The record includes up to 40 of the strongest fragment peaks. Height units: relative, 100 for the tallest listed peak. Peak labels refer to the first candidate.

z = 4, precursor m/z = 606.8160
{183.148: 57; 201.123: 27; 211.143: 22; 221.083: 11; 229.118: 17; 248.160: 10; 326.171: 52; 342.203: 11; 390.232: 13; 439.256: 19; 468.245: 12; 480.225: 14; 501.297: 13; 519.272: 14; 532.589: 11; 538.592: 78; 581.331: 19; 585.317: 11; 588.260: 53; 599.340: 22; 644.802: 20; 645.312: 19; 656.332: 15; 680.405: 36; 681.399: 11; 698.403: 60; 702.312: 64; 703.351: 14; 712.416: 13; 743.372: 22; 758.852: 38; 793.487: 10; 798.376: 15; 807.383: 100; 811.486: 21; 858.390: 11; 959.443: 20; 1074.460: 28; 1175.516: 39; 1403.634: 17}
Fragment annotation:
mz,ion
248.16,y(2) +TK
390.23,y(4) +AA
519.27,y(5) +E
656.33,y(6) +H
743.37,y(7) +S
858.39,y(8) +D
959.44,y(9) +T
480.23,y(9)²⁺
1074.46,y(10) +D
1175.52,y(11) +T
588.26,y(11)²⁺
644.80,y(12)²⁺ +L
1403.63,y(13) +D
702.31,y(13)²⁺
758.85,y(14)²⁺ +L
807.38,y(15)²⁺ +P
538.59,y(15)³⁺
599.34,b(5)
698.40,b(6) +V
811.49,b(7) +L
798.38,y(15)-H2O²⁺
468.25,b(4)-H2O
581.33,b(5)-H2O
680.41,b(6)-H2O
793.49,b(7)-H2O
183.15,internal-LP-CO
201.12,internal-DI-CO
211.14,internal-LP
229.12,internal-DI
326.17,internal-PLD
342.20,internal-DIL
439.26,internal-LPLD
Leading candidate: EKDILVLPLDLTDTDSHEAATK - very strong, 99%
Calculated mass: 2423.2431 Da

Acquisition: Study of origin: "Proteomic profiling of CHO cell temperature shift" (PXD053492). Species of origin: Cricetulus griseus. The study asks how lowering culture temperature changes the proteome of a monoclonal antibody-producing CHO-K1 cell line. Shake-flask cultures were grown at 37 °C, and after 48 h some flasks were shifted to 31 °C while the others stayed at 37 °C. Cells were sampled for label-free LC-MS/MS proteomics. Recorded for this sample: strain: CHO-K1 (monoclonal antibody producing); material: cells; medium: SFM-II; treatment: temperature shift to 31 °C. The peptides come from proteins digested with trypsin. For these measurements the instrument was Orbitrap Eclipse and fragmentation was done by HCD.